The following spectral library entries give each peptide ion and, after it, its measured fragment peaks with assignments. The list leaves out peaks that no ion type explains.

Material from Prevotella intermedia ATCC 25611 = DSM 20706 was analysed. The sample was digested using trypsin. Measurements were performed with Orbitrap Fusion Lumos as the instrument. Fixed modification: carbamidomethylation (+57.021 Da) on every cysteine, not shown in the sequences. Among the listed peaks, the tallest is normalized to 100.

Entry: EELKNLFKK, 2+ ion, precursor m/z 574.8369
84.080;19% K-NH3 immonium
86.096;14% L/I immonium
102.054;6% a1
120.080;10% F immonium
129.102;100% y1-H2O
130.086;22% y1-NH3
147.112;42% y1
200.139;3% NL-CO internal
228.134;6% NL internal
231.097;17% a2
241.081;10% b2-H2O
242.186;9% LK internal
259.092;23% b2
275.207;15% y2
276.170;8% FK internal
356.228;3% LKN internal
375.202;7% NLF internal
389.253;4% y6++
422.276;7% y3
445.794;11% y7++
501.310;4% y8-H2O++
503.298;5% KNLF internal
535.360;5% y4
565.831;39% prec-H2O++
566.333;44% prec-H2O++ 13C
596.304;6% b5-H2O
649.402;16% y5
709.386;5% b6-H2O
727.396;4% b6
777.497;16% y6
856.454;4% b7-H2O
874.460;4% b7
890.579;13% y7
891.583;13% y7 13C
1002.559;4% b8
Match confidence: 99%

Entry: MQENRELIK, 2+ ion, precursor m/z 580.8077
84.044;6% E-H2O immonium
84.080;18% K-NH3 immonium
86.096;14% L/I immonium
87.055;6% N immonium
104.053;10% M immonium
112.086;6% R-NH3 immonium
129.102;100% y1-H2O
130.086;21% y1-NH3
147.113;42% y1
260.105;9% b2
260.197;11% y2
788.334;8% b6
873.424;10% a7
901.419;21% b7
901.510;20% y7
1014.501;17% b8
Match confidence: 90%

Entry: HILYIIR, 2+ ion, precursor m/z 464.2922
86.096;16% L/I immonium
110.071;89% H immonium
112.087;2% R-NH3 immonium
136.076;6% Y immonium
158.092;3% y1-NH3
175.119;22% y1
199.180;4% IL-CO internal
223.155;86% a2
227.176;6% IL internal
249.160;4% LY-CO internal
251.150;30% b2
271.177;8% y2-NH3
277.155;11% LY internal
288.203;2% y2
346.224;12% b3-H2O
364.234;3% b3
384.261;6% y3-NH3
390.239;11% ILY internal
401.287;3% y3
455.288;1% prec-H2O++
499.301;1% a4
503.323;2% ILYI internal
527.298;3% b4
547.325;2% y4-NH3
564.351;17% y4
640.380;1% b5
660.409;2% y5-NH3
677.434;100% y5
790.518;42% y6
Match confidence: 99%

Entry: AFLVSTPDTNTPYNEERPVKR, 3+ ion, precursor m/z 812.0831
120.080;18% F immonium
136.075;9% Y immonium
175.119;35% y1
185.165;12% LV-CO internal
191.118;42% a2
213.087;6% PD internal
213.160;6% LV internal
219.113;93% b2
233.165;4% FL-CO internal
261.159;5% FL internal
314.135;4% TPD internal
332.197;56% b3
403.270;5% a4
431.264;5% b4
499.335;16% y4
529.225;4% PDTNT internal
644.343;12% y10++
655.436;9% y5
694.867;5% y11++
695.367;5% y11++ 13C
751.890;7% y12++
784.478;7% y6
793.901;7% y13-NH3++
802.412;76% y13++
851.414;5% y14-NH3++
859.925;8% y14++
860.428;11% y14++ 13C
899.447;3% y15-H2O++
899.939;19% y15-NH3++
908.451;100% y15++
950.463;6% y16-NH3++
958.974;26% y16++
993.488;7% y17-H2O++
993.983;13% y17-NH3++
1002.491;98% y17++
1010.539;4% y8-NH3
1043.517;5% y18-NH3++
1052.024;43% y18++
1108.567;12% y19++
1270.650;13% y10-NH3
1287.678;6% y10
Match confidence: 99%